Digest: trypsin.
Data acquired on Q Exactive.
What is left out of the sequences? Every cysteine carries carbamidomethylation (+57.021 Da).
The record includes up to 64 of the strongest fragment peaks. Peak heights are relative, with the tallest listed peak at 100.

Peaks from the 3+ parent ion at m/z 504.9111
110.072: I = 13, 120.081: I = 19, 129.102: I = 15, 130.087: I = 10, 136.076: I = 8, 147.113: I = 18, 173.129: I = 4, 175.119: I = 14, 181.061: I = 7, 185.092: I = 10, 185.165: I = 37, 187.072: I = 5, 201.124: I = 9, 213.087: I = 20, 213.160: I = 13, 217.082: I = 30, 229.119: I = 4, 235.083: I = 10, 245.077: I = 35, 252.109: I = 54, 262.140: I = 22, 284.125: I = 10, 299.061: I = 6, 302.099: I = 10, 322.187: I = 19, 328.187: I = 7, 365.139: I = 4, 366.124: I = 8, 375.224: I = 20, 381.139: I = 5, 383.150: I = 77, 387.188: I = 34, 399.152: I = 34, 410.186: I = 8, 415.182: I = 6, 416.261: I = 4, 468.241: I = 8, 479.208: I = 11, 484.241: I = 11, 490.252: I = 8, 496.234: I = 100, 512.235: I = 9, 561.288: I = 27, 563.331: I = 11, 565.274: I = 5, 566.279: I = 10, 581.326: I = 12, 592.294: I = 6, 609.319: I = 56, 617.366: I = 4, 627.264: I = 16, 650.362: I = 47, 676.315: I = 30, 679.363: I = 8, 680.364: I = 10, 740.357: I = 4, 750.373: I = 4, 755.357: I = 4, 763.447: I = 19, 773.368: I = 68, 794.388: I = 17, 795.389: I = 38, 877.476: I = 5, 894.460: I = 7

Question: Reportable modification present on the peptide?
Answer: None.

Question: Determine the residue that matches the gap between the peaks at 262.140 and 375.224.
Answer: That is a gap of 113.084, so it matches leucine or isoleucine (L/I) (residue mass 113.084).

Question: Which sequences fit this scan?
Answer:
* NHMLIMPDADLDK - secure, 99%

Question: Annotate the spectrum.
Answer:
mz,ion
110.072,immonium H
129.102,y1-H2O
130.087,y1-NH3
147.113,y1
185.092,internal-PD-CO
187.072,internal-DA
201.124,internal-DL-CO
213.087,internal-PD
229.119,internal-DL
235.083,b2-NH3
252.109,b2
262.140,y2
284.125,internal-PDA
302.099,internal-DAD
365.139,b3-H2O
366.124,b3-NH3
375.224,y3
383.150,b3
387.188,y7^2+
399.152,internal-PDAD
415.182,internal-DADL
468.241,a4
479.208,b4-NH3
490.252,y4
496.234,b4
512.235,internal-PDADL
561.288,y5
581.326,a5
592.294,b5-NH3
609.319,b5
627.264,internal-PDADLD
676.315,y6
740.357,b6
755.357,y7-H2O
773.368,y7

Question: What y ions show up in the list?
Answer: y1, y2, y3, y4, y5, y6 and y7.

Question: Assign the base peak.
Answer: The ion observed at m/z 496.234 is b4. It represents the first 4 residues (NHML), charge 1+.

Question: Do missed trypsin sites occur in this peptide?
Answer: The peptide contains none.

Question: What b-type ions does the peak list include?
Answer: b2, b3, b4, b5 and b6.